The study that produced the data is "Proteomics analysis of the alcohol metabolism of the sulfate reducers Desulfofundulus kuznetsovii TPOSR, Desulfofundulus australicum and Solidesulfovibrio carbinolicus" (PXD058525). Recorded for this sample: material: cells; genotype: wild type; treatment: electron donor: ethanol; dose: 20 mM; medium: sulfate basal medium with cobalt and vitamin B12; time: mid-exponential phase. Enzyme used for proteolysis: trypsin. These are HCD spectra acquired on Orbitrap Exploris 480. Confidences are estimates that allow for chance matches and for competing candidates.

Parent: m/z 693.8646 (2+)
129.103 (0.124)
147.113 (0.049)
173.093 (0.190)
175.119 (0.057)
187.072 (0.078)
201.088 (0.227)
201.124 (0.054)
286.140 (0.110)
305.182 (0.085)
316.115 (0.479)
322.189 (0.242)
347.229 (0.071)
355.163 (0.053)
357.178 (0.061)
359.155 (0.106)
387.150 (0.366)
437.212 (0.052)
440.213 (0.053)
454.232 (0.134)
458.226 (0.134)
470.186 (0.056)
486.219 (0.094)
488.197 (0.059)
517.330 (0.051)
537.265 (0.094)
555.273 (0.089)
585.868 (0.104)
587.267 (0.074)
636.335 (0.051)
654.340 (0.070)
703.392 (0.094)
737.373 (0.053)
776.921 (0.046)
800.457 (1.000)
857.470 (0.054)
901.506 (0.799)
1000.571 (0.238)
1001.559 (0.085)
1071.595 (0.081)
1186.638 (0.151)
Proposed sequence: AEDAVTPGEAVTVK (prob. 99%)
Modified residues: none
Chemical formula: C59H99N15O23
Theoretical neutral mass: 1385.7038 Da
Explained intensity: 79%
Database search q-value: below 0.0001
Stretches of unproven order: A1-E2, G8-E9, A10-V11, T12-V13
Matched peaks: {"y8": 800.457, "y9": 901.506, "b3": 316.115, "b4": 387.150, "y10": 1000.571, "b2": 201.088, "a2": 173.093, "y12": 1186.638, "int PGEAV": 454.232, "a5": 458.226, "y1-H2O": 129.103, "int DAV": 286.140, "a4": 359.155, "y7": 703.392, "b5": 486.219, "y11": 1071.595, "int DA": 187.072, "b6": 587.267, "y3": 347.229, "int GEAV": 357.178, "int VT": 201.124, "int PGEA": 355.163, "y5": 517.330, "y1": 147.113}